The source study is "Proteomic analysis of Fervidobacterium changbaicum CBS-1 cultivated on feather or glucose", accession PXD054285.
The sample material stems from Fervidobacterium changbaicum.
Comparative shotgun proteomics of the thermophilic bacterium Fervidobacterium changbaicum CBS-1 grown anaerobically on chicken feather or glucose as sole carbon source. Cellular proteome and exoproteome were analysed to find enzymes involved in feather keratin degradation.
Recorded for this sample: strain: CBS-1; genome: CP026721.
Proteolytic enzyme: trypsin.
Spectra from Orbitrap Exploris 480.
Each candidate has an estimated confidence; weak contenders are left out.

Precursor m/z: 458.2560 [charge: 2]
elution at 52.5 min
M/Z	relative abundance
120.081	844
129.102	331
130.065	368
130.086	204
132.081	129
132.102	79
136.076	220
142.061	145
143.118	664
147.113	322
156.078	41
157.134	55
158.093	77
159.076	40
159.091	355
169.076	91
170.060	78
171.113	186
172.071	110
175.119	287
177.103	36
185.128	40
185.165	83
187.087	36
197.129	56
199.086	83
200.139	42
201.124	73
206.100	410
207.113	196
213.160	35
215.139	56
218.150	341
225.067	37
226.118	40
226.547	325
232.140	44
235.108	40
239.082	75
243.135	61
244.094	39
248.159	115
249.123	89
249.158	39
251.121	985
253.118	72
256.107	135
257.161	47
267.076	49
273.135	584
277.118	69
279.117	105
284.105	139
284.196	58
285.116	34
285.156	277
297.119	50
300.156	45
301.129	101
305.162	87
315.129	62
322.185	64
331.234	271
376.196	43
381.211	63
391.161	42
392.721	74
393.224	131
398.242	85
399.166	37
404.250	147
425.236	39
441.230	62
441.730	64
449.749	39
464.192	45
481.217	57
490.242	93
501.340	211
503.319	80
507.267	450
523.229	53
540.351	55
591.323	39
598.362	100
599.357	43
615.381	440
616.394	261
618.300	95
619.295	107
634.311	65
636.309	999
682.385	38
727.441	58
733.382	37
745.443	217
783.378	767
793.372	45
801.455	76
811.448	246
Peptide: NWNGILAK (confidence 0.99)
Formula: C42H66N12O11
Theoretical neutral mass: 914.4974 Da
Precursor error: +0.1 ppm
Backbone bonds with an ion: 6 of 7
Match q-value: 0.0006
From protein: ABC transporter substrate-binding protein (CBS1_09900, A0ABX5QUR6)
Protein positions: 345-352
Measured neutral mass: 914.497 Da
Peak identities:
* 147.113 = y1
* 218.150 = y2
* 331.234 = y3
* 501.340 = y5
* 615.381 = y6
* 801.455 = y7
* 301.129 = b2
* 129.102 = y1-H2O
* 130.086 = y1-NH3
* 200.139 = y2-H2O
* 201.124 = y2-NH3
* 598.362 = y6-NH3
* 392.721 = y7-NH3²⁺
* 284.105 = b2-NH3
* 273.135 = a2
* 449.749 = p-NH3²⁺
* 284.196 = int(GIL)
* 285.156 = int(NGI)
* 398.242 = int(NGIL)
* 159.091 = imm. W